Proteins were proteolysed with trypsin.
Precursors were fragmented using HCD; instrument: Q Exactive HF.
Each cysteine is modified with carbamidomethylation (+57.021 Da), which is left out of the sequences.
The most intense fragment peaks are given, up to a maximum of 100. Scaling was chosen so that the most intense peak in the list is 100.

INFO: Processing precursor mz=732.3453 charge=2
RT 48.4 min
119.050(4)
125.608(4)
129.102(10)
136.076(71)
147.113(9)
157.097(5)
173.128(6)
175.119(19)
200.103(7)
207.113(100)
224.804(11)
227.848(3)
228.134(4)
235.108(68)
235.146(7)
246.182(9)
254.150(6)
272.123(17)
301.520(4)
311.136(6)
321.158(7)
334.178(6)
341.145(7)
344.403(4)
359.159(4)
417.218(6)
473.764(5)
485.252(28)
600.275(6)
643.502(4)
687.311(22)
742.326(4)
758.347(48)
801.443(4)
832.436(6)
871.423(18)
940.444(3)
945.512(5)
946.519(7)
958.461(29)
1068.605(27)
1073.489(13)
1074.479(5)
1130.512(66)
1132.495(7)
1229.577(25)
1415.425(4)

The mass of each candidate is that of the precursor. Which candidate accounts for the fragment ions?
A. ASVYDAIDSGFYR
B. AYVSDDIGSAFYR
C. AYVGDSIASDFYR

C
Count the b and y ions that match: 2 for A, 6 for B and 12 for C.

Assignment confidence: 0.99
Explained peaks: 207.11 = a2, 136.08 = Y immonium, 235.11 = b2, 1130.51 = y10, 758.35 = y6, 958.46 = y8, 485.25 = y3, 1229.58 = y11, 687.31 = y5, 175.12 = y1, 871.42 = y7, 272.12 = internal-VGD, 1073.49 = y9, 129.10 = internal-VG-CO, 321.16 = y2-NH3, 334.18 = b3, 311.14 = internal-FY, 600.28 = y4, 157.10 = internal-VG, 359.16 = internal-VGDS, 940.44 = y8-H2O